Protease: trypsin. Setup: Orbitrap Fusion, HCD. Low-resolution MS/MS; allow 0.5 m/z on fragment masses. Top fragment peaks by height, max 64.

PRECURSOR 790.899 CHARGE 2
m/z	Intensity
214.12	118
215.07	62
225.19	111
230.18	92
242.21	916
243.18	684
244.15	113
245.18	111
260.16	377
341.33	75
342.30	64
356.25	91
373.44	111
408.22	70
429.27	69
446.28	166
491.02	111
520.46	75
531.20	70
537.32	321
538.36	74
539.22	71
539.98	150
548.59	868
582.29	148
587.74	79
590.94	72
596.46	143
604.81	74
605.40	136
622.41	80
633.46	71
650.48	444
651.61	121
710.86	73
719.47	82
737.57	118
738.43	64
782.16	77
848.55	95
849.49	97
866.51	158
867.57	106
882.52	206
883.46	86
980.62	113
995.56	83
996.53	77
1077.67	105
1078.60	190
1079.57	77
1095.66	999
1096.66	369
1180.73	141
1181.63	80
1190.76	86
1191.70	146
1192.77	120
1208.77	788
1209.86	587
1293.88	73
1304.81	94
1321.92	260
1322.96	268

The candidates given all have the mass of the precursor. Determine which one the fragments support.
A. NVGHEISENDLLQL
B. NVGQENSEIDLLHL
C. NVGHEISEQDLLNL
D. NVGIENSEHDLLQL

A, peptide NVGHEISENDLLQL.

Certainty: secure
Explained peaks:
- b2, 214.12
- y2-H2O, 242.21
- y2, 260.16
- y3, 373.44
- b4, 408.22
- b9++, 491.02
- b5-NH3, 520.46
- b5, 537.32
- b5 iso1, 538.36
- b10++, 548.59
- a6, 622.41
- b6-NH3, 633.46
- b6, 650.48
- b6 iso1, 651.61
- b7-H2O, 719.47
- b7, 737.57
- b7 iso1, 738.43
- prec-H2O++, 782.16
- b8-H2O, 848.55
- b8-NH3, 849.49
- b8, 866.51
- b8 iso1, 867.57
- b9, 980.62
- b10-H2O, 1077.67
- b10-NH3, 1078.60
- b10-NH3 iso1, 1079.57
- b10, 1095.66
- b10 iso1, 1096.66
- a11, 1180.73
- b11-H2O, 1190.76
- b11-NH3, 1191.70
- b11-NH3 iso1, 1192.77
- b11, 1208.77
- b11 iso1, 1209.86
- b12-NH3, 1304.81
- b12, 1321.92
- b12 iso1, 1322.96